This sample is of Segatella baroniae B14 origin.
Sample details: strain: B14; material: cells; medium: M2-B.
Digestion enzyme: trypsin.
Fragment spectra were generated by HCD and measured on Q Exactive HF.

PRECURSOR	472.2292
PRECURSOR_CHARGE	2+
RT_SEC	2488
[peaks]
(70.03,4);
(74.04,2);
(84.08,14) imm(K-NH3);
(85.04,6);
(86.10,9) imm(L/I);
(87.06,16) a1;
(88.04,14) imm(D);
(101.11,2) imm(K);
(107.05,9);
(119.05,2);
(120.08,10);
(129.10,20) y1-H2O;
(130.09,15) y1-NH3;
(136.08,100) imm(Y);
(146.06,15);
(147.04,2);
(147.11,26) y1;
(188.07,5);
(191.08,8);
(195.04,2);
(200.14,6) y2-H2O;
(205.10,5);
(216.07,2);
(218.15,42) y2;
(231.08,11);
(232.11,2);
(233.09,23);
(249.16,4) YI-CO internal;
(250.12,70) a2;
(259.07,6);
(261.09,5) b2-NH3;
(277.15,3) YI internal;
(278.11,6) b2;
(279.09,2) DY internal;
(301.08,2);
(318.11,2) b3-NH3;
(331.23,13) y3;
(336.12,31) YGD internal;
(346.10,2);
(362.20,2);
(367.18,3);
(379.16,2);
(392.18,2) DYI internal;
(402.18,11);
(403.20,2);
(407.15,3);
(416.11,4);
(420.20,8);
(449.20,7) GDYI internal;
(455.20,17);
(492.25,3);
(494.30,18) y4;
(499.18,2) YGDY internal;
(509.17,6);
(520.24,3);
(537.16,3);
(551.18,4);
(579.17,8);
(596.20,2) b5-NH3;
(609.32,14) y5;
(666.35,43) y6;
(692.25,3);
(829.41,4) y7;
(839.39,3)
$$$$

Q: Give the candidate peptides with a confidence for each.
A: NYGDYIAK
Est. probability: 99%